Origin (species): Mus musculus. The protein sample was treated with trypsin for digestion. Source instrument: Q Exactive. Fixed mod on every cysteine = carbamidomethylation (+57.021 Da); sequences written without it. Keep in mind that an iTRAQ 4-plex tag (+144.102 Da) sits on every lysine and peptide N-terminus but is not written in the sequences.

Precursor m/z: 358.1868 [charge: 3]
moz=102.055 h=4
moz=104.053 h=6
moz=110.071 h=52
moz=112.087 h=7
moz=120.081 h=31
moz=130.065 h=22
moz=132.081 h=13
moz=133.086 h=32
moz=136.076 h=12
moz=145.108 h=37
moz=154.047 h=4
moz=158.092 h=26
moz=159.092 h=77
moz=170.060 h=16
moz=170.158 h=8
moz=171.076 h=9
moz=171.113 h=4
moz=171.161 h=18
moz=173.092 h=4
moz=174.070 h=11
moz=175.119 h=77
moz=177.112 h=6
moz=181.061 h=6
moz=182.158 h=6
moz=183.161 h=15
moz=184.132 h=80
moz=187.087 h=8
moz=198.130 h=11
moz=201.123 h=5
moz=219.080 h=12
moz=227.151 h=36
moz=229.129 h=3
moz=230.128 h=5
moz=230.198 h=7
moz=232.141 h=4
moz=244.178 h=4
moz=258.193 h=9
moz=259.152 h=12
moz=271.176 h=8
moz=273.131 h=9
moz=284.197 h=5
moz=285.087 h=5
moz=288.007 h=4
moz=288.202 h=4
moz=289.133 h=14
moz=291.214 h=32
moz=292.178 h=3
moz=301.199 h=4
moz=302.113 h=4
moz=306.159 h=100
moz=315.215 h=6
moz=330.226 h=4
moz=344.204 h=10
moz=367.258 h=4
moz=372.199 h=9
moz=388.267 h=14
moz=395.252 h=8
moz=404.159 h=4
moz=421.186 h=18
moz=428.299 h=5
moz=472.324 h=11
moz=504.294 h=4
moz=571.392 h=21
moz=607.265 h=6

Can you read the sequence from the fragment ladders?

The precursor sits at m/z 358.1868 with charge 3+, so the neutral mass is 1071.539 Da.

y series read C-terminus first; origin at water plus a proton (19.018):
y1 175.119: +156.101 = R
y2 306.159: +131.040 = M
y3 421.186: +115.027 = D
y4 607.265: +186.079 = W
Difference between MH+ and the last y ion: 465.28 = a stretch that the mass alone does not identify

b series read N-terminus first; origin at a proton (1.007):
b1 258.193: +257.186 = L/I with the terminal +144.10
b2 395.252: +137.059 = H

Joining the ladders at b 395.252 and y 607.265: 71.04 = A

For the matched peptide, IHAWDMR, the calculated mass is 1071.541 Da. The mass differences alone cannot distinguish L from I.

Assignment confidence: almost certain
Fragment matches: 175.119 (y1) | 306.159 (y2) | 421.186 (y3) | 607.265 (y4) | 258.193 (b1) | 395.252 (b2) | 198.130 (b2^2) | 158.092 (y1-17) | 289.133 (y2-17) | 404.159 (y3-17) | 230.198 (a1) | 367.258 (a2) | 302.113 (int. WD) | 104.053 (immonium M) | 110.071 (immonium H) | 112.087 (immonium R-17) | 159.092 (immonium W) | 145.108 (intact tag)